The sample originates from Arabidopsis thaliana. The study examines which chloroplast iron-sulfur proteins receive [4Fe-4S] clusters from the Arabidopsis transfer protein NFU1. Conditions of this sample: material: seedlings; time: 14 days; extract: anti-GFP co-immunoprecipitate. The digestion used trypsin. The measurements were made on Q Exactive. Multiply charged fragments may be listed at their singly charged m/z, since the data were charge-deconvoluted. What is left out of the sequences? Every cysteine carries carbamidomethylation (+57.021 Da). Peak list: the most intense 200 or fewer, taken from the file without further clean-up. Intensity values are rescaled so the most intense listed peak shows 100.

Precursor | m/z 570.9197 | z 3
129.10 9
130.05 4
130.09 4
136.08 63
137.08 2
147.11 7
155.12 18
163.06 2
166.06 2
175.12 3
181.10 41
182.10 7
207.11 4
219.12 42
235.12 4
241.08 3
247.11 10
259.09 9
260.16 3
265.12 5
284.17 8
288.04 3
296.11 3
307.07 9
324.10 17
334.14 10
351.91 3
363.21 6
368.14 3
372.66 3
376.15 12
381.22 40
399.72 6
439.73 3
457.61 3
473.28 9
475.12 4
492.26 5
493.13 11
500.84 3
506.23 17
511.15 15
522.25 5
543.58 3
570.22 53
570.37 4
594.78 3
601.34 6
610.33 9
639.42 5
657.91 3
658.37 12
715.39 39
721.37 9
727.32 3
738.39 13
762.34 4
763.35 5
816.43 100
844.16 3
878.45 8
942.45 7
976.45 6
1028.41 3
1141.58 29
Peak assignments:
y1 147.11
y2 284.17
y3 381.22
y5 610.33
y6 738.39
y8 942.45
y9^2+ 522.25
b2 247.11
b3 376.15
y1-H2O 129.10
y1-NH3 130.09
y3-H2O 363.21
y4-NH3 492.26
y6-NH3 721.37
y8-CH4SO 878.45
y10-H2O^2+ 594.78
a2 219.12
imm Y 136.08
imm Y isotope 137.08
Top candidate: M(ox)VEEYTGM(ox)QTQPHK - almost certain, 99%
Backbone bonds with an ion: 9 of 13 | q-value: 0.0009 | Measured neutral mass: 1709.737 Da | Order not shown by the fragments: M1-V2, E4-Y5, G7-M8, T10-Q11